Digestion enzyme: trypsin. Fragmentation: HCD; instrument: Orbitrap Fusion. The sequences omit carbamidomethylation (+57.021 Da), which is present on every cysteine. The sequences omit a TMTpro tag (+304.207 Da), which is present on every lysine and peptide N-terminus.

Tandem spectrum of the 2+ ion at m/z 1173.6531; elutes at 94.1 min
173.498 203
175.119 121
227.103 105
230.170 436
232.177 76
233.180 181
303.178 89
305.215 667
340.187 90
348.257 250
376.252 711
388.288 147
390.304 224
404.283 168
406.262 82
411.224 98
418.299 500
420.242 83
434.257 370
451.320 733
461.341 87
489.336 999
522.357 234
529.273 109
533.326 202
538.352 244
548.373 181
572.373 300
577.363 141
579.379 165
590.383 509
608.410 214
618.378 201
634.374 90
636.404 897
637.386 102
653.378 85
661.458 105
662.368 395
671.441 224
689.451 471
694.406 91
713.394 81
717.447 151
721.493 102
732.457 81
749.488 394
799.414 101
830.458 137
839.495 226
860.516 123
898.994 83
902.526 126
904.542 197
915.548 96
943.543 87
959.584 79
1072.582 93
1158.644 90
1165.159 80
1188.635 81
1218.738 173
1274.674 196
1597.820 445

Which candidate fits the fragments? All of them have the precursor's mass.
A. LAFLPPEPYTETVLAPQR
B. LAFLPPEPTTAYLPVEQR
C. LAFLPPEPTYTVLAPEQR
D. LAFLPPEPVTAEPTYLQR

Option C: LAFLPPEPTYTVLAPEQR. For the b and y ions, the match counts are 9 for A, 9 for B, 11 for C and 9 for D.

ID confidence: 99%
Explained peaks: 175.119: y1, 303.178: y2, 305.215: cleaved tag, 390.304: a1, 411.224: internal LAPE, 418.299: b1, 461.341: a2, 489.336: b2, 529.273: y4, 608.410: a3, 636.404: b3, 713.394: y6, 721.493: a4, 749.488: b4, 799.414: y14^2, 1274.674: y11, 1597.820: y14